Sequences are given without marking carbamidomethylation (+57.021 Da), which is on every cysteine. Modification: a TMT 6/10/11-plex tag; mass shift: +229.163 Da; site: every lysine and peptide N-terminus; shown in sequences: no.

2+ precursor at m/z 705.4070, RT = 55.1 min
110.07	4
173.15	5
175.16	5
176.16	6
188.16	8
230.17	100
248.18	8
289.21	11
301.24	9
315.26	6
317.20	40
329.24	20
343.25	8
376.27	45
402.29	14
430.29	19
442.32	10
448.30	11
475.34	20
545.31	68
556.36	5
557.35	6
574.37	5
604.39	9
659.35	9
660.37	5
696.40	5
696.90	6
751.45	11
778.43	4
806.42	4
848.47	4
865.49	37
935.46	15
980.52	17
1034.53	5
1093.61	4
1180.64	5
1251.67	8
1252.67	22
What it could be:
  SIN[Deamidated]NFEVK (near certain)
Mods: deamidation on N3
Formula: C58[13C]8H106N12[15N]2O19
Intensity explained: 74%
Bond coverage: 7 of 7
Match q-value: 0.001
Protein's organism: Mus musculus
Observed mass: 1408.799 Da
Order not shown by the fragments: none
Peak labels: 230.17 tag ion, 545.31 b3, 376.27 y1, 317.20 b1, 865.49 y5, 475.34 y2, 430.29 b2, 980.52 y6, 935.46 b6, 402.29 a2, 289.21 a1, 751.45 y4, 659.35 b4, 604.39 y3, 696.90 prec-NH3++, 696.40 prec-H2O++, 1034.53 b7, 1093.61 y7, 848.47 y5-NH3, 806.42 b5, 778.43 a5

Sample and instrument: Species in the dataset: Homo sapiens and Mus musculus. The sample: method: TMT isobaric labelling, high pH reversed-phase fractionation, nanoLC-MS/MS DDA; fraction: fraction 11. enzyme=trypsin. Fragmentation used: HCD.